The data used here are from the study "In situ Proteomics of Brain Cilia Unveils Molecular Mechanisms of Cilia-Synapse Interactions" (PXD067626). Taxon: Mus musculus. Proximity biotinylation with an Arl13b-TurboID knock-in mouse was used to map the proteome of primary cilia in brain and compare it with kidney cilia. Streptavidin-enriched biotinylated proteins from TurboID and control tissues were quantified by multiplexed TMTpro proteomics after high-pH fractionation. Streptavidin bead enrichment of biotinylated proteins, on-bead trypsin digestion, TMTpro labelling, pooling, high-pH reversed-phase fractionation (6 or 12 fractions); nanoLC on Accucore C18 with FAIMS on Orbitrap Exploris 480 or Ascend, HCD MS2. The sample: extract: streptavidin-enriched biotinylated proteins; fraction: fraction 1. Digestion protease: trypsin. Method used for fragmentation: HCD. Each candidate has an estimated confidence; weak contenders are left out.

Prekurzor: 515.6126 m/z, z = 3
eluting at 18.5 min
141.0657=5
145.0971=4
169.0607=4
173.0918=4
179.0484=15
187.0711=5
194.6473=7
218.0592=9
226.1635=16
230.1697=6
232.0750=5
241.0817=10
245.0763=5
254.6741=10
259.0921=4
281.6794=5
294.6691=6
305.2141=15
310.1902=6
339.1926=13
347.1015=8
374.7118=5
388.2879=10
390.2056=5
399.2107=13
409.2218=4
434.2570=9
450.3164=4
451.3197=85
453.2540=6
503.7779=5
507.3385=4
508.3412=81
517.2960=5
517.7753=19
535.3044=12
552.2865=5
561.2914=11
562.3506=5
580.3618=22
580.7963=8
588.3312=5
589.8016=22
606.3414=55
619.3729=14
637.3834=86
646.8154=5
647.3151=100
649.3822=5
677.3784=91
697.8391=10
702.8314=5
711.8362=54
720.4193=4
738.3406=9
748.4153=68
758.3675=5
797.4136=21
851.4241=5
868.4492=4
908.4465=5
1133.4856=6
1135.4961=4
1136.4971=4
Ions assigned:
* 451.32 = y1
* 226.16 = y1^2
* 580.36 = y2
* 637.38 = y3
* 797.41 = y4
* 399.21 = y4^2
* 868.45 = y5
* 434.26 = b1
* 535.30 = b2
* 606.34 = b3
* 677.38 = b4
* 748.42 = b5
* 908.45 = b6
* 562.35 = y2-H2O
* 281.68 = y2-H2O^2
* 619.37 = y3-H2O
* 310.19 = y3-H2O^2
* 390.21 = y4-H2O^2
* 851.42 = y5-NH3
* 517.30 = b2-H2O
* 588.33 = b3-H2O
* 649.38 = a4
* 720.42 = a5
* 145.10 = int TA-CO
* 169.06 = int GE-H2O
* 173.09 = int TA
* 187.07 = int GE
* 218.06 = int C[Carbamidomethyl]G
* 232.08 = int AC[Carbamidomethyl]
* 347.10 = int C[Carbamidomethyl]GE
* 305.21 = intact tag
Sequences that fit:
#1 [TMTpro]-ETAAAC[Carbamidomethyl]GEK[TMTpro]: 99%
Modified residues: a TMTpro tag on the N-terminus, carbamidomethylation on C6 and a TMTpro tag on K9
Molecular formula: C52[13C]14H111N13[15N]4O22S
Theoretical neutral mass: 1543.8161 Da
Precursor mass error: -0.1 ppm
Matched intensity: 56%
Bonds covered: 8 of 8
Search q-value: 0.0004
Protein match: Translin (Tsn, Q62348)
Position in protein: 220-228
Order taken from the database: none